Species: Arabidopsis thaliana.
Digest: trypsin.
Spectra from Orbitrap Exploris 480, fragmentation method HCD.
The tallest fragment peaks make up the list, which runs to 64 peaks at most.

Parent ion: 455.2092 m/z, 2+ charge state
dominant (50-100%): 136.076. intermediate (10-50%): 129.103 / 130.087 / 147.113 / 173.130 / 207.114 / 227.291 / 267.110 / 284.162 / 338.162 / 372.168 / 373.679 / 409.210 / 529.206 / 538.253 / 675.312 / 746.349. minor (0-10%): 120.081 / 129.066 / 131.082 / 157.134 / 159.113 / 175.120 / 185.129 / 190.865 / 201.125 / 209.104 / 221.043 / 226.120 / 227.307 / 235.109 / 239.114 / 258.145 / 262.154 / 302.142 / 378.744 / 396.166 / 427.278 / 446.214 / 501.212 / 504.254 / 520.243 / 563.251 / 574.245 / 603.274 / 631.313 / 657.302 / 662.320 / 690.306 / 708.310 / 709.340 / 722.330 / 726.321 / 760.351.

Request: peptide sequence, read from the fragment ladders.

From precursor m/z 455.2092 and charge 2+, the neutral mass comes to 908.404 Da.

The y series goes from the C-terminus, and its starting value is water plus a proton (19.018):
y1 147.113: +128.095 = K
y3 409.210: +262.097 = a gap (could be C(+45.99) + L/I, or D + F, or M + M, in either order)
y4 538.253: +129.043 = E
y5 675.312: +137.059 = H
y6 746.349: +71.037 = A
From the end of the y ladder to the whole peptide (MH+): 163.06 = Y

Take a proton (1.007) as the start and read the b series from the N-terminus:
b2 235.109: +234.102 = a gap (could be A + Y, or F + S, or H + P, in either order)
b3 372.168: +137.059 = H
b4 501.212: +129.044 = E
What remains between the final b ion and the whole peptide (MH+, less water)? 390.19 = residues left unassigned

Together the steps give YAHE(262.097 Da)K, with each open stretch written as its mass.

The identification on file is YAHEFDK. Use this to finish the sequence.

The gap of 262.097 is FD, calculated 262.095.
The whole peptide comes to 908.403 Da, against 908.404 measured.

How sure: 0.98
Ion assignments: 120.081 -> F immonium, 129.103 -> y1-H2O, 130.087 -> y1-NH3, 136.076 -> Y immonium, 147.113 -> y1, 207.114 -> a2, 209.104 -> int. AH, 235.109 -> b2, 239.114 -> int. HE-CO, 267.110 -> int. HE, 338.162 -> y5++, 372.168 -> b3, 373.679 -> y6++, 409.210 -> y3, 501.212 -> b4, 520.243 -> y4-H2O, 529.206 -> int. HEFD, 538.253 -> y4, 657.302 -> y5-H2O, 675.312 -> y5, 746.349 -> y6